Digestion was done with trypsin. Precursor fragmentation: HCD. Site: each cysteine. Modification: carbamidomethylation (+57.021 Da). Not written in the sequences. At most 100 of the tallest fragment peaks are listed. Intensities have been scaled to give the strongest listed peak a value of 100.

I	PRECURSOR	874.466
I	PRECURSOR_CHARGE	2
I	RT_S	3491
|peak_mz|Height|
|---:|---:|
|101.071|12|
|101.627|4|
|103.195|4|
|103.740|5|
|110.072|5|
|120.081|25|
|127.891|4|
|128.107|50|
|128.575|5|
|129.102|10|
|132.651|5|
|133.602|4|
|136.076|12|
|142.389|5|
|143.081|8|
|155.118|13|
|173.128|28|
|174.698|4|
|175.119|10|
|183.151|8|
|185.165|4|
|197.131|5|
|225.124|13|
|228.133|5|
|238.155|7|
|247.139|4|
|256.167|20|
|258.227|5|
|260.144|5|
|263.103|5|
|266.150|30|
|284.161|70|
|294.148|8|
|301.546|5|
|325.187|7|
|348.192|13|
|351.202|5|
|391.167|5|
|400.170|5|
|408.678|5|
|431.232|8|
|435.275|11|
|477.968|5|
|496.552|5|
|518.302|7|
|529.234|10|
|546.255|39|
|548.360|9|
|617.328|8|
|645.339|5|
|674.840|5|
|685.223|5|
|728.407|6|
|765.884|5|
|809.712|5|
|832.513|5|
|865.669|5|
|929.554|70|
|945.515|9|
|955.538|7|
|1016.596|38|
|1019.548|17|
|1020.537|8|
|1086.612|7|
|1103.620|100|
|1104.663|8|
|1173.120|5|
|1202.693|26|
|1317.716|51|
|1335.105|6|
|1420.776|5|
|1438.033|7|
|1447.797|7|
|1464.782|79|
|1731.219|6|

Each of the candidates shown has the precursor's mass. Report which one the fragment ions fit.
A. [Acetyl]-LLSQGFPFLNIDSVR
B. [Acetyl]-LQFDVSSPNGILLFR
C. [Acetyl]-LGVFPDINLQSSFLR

Option B. b and y ions that find a matching peak: 1 for A, 13 for B and 3 for C.

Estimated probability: 90%
Labelled peaks:
101.071,immonium Q
120.081,immonium F
128.107,a1
175.119,y1
256.167,a2
263.103,FD internal
266.150,b2-H2O
284.161,b2
431.232,b3
435.275,y3
529.234,b4-NH3
546.255,b4
548.360,y4
832.513,y7
929.554,y8
1016.596,y9
1086.612,y10-NH3
1103.620,y10
1202.693,y11
1317.716,y12
1464.782,y13